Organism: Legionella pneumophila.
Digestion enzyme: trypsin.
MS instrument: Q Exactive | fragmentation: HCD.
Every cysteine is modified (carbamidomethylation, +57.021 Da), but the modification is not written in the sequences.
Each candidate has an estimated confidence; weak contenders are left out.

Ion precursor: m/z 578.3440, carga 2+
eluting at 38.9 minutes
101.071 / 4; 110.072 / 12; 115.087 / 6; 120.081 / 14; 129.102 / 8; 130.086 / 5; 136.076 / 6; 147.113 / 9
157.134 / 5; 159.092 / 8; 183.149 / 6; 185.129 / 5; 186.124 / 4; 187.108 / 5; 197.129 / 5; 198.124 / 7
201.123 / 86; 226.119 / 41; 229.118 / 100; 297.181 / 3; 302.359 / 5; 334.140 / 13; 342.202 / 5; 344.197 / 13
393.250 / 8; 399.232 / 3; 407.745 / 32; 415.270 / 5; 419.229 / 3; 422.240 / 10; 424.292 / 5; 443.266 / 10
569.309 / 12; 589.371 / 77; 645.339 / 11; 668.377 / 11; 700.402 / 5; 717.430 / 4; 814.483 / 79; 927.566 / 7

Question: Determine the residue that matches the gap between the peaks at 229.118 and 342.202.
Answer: The spacing comes out at 113.084. That corresponds to leucine or isoleucine (L/I), residue mass 113.084.

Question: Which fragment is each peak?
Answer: imm(Q) 101.071 | imm(F) 120.081 | y1-H2O 129.102 | y1-NH3 130.086 | y1 147.113 | int. PV 197.129 | int. PQ-CO 198.124 | a2 201.123 | int. PQ 226.119 | b2 229.118 | b3 342.202 | int. PVF 344.197 | y3 393.250 | y7-NH3++ 399.232 | y7++ 407.745 | int. PQPV 422.240 | int. PVFV 443.266 | int. PQPVF 569.309 | y5 589.371 | int. PQPVFV 668.377 | y6-NH3 700.402 | y6 717.430 | y7 814.483 | y8 927.566

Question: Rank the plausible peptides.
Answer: DLLPQPVFVK
Probability: 0.99